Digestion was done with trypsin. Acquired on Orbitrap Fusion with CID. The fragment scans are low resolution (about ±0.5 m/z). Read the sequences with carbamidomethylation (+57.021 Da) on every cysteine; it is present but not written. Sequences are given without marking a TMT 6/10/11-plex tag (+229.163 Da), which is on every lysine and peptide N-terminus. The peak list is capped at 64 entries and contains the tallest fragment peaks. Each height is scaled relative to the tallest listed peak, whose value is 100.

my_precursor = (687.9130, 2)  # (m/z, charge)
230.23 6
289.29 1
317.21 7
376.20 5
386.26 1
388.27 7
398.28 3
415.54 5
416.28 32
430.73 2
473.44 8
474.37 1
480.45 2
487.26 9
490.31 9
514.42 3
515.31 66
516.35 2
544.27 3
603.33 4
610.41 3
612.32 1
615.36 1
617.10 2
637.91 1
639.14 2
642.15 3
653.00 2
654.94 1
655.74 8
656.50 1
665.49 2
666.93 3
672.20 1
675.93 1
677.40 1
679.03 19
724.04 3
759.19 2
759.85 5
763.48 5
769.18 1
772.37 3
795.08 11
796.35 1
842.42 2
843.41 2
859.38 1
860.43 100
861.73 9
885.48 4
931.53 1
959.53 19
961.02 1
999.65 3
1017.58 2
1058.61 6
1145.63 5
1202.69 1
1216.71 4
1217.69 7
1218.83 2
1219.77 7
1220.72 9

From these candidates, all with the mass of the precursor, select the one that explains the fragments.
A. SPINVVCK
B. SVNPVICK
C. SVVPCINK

The answer is SVVPCINK, option C. Count the b and y ions that match: 4 for A, 7 for B and 16 for C.

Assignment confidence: confident, 99%
Peak annotations:
y1+	376.20
y2+	490.31
y3+	603.33
y4+	763.48
y5+	860.43
y6+	959.53
y6++	480.45
y7+	1058.61
b1+	317.21
b2+	416.28
b3+	515.31
b5+	772.37
b6+	885.48
b7+	999.65
b2-H2O+	398.28
a2+	388.27
a3+	487.26
prec-H2O++	679.03
b3+ isotope	516.35